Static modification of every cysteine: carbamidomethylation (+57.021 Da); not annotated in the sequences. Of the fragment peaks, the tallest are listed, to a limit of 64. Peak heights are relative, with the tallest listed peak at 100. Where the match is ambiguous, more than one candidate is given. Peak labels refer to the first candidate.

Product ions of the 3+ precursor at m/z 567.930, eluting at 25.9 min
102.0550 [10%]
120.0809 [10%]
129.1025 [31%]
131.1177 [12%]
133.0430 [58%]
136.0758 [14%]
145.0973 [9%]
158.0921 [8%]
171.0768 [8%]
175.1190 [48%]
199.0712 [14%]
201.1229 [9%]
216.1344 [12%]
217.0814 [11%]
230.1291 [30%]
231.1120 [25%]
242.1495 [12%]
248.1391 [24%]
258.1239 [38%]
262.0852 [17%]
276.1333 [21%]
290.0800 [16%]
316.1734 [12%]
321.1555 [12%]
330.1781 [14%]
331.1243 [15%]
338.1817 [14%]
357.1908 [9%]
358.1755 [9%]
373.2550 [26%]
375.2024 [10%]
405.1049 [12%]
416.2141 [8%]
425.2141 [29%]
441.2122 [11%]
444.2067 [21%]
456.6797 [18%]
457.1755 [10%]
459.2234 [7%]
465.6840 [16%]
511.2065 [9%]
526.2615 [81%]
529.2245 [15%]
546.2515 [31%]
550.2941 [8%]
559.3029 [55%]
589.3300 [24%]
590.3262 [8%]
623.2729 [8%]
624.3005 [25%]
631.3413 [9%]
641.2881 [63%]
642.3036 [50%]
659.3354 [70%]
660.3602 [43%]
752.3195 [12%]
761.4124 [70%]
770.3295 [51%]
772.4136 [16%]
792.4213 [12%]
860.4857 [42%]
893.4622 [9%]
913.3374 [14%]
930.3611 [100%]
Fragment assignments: y1 +R = 175.1190; y2 +Y = 338.1817; y3 +S = 425.2141; y4 +T = 526.2615; y5 +D = 641.2881; y6 +E = 770.3295; y7 +C = 930.3611; y7(2+) = 465.6840; b2 +SK = 216.1344; b5 +TDN = 546.2515; b6 +L = 659.3354; b7 +I = 772.4136; y1-NH3 = 158.0921; y2-NH3 = 321.1555; y5-H2O = 623.2729; y6-H2O = 752.3195; y7-NH3 = 913.3374; y7-H2O(2+) = 456.6797; y7-NH3(2+) = 457.1755; b5-NH3 = 529.2245; b6-NH3 = 642.3036; a6 = 631.3413; int TD-H2O = 199.0712; int TD = 217.0814; int CE-CO = 262.0852; int CE = 290.0800; int TDN = 331.1243; int CED = 405.1049; int TDNL = 444.2067; E immonium = 102.0550; C(cam) immonium = 133.0430; Y immonium = 136.0758
Proposed sequence: SKTDNLICEDTSYR
Confidence: 99%
Formula: C69H112N20O28S
Bonds covered: 10 of 13
Protein match: Apolipoprotein B-100 (apoba, A0A1S3SQ44)
Species: Salmo salar
Neutral mass: 1700.768 Da
Order not shown by the fragments: S1-K2, T3-N5

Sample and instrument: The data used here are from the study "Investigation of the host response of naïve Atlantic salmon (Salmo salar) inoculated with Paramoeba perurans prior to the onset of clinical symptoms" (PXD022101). The sample was prepared from Salmo salar. Experimental condition: material: blood serum. The proteins had been digested by trypsin. The mass spectrometer used was Q Exactive, with HCD as the fragmentation method.